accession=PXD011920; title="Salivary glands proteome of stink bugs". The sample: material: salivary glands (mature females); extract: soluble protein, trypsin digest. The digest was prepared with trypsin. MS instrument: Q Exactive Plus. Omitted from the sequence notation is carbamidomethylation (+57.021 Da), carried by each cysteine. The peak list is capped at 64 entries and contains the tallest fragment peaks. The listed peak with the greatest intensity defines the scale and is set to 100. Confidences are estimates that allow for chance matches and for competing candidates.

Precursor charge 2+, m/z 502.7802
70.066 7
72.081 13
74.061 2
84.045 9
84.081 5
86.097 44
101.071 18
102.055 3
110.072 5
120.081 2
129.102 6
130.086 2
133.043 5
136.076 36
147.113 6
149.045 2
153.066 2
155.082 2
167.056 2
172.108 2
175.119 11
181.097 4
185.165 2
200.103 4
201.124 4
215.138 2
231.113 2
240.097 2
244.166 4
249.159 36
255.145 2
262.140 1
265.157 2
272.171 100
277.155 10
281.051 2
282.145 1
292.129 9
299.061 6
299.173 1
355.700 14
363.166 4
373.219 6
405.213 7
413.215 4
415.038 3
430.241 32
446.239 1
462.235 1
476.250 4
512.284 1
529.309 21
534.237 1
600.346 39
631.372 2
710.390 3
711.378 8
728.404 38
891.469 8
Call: IYQAVGTPR 40% / IYQAVGPTR 30% / other 30%
Matched peaks under the best match:
70.066  immonium P
72.081  immonium V
74.061  immonium T
84.045  immonium Q-NH3
86.097  immonium L/I
101.071  immonium Q
136.076  immonium Y
172.108  QA-CO internal
175.119  y1
200.103  QA internal
249.159  a2
255.145  y2-NH3
265.157  y5++
272.171  y2
277.155  b2
292.129  YQ internal
299.173  QAV internal
355.700  y7-H2O++
363.166  YQA internal
373.219  y3
405.213  b3
413.215  y4-NH3
430.241  y4
446.239  y8++
462.235  YQAV internal
476.250  b4
512.284  y5-NH3
529.309  y5
600.346  y6
710.390  y7-H2O
711.378  y7-NH3
728.404  y7
891.469  y8